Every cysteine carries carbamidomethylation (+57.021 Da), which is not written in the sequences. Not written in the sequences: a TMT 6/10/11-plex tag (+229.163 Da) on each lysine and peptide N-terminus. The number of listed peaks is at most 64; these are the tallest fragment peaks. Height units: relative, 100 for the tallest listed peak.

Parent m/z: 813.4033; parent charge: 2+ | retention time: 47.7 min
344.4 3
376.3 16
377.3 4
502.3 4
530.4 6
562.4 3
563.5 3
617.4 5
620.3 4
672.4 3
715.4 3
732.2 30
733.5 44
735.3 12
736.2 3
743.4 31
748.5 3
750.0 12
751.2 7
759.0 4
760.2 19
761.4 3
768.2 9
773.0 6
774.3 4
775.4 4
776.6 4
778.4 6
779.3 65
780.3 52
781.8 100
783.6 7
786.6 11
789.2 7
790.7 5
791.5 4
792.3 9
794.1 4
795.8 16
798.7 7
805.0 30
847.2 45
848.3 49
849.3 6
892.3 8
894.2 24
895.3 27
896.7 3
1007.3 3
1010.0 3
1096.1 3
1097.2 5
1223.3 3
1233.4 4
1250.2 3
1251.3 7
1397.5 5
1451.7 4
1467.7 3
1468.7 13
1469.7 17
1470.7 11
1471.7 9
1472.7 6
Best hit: GGWSDN(+0.98)GCSVK
Est. probability: 99%
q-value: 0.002; Species: Homo sapiens; Stretches of unproven order: G1-S4, G7-C8, S9-V10
Fragment assignments:
344.4 3 unassigned
376.3 16 y1
377.3 4 y1 M+1
502.3 4 a3
530.4 6 unassigned
562.4 3 y3
563.5 3 unassigned
617.4 5 b4
620.3 4 unassigned
672.4 3 unassigned
715.4 3 unassigned
732.2 30 b5
733.5 44 unassigned
735.3 12 unassigned
736.2 3 unassigned
743.4 31 unassigned
748.5 3 unassigned
750.0 12 unassigned
751.2 7 unassigned
759.0 4 unassigned
760.2 19 unassigned
761.4 3 unassigned
768.2 9 unassigned
773.0 6 unassigned
774.3 4 unassigned
775.4 4 unassigned
776.6 4 unassigned
778.4 6 unassigned
779.3 65 y5
780.3 52 unassigned
781.8 100 unassigned
783.6 7 unassigned
786.6 11 unassigned
789.2 7 unassigned
790.7 5 unassigned
791.5 4 unassigned
792.3 9 unassigned
794.1 4 unassigned
795.8 16 unassigned
798.7 7 unassigned
805.0 30 unassigned
847.2 45 b6
848.3 49 unassigned
849.3 6 unassigned
892.3 8 unassigned
894.2 24 y6
895.3 27 unassigned
896.7 3 unassigned
1007.3 3 unassigned
1010.0 3 unassigned
1096.1 3 unassigned
1097.2 5 unassigned
1223.3 3 unassigned
1233.4 4 b10-NH3
1250.2 3 b10
1251.3 7 unassigned
1397.5 5 unassigned
1451.7 4 unassigned
1467.7 3 unassigned
1468.7 13 unassigned
1469.7 17 unassigned
1470.7 11 unassigned
1471.7 9 unassigned
1472.7 6 unassigned

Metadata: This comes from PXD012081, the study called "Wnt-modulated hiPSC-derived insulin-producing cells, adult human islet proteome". In terms of species, the sample is from Homo sapiens. Experimental condition: run type: fraction series; material: hiPSC-derived pancreatic endocrine cells and adult pancreatic islets (mixed in TMT pool); extract: basic pH reversed-phase peptide fraction. Enzyme used for proteolysis: trypsin. The spectra come from Orbitrap Fusion, and fragmentation was by CID. Low-resolution MS/MS; allow 0.5 m/z on fragment masses.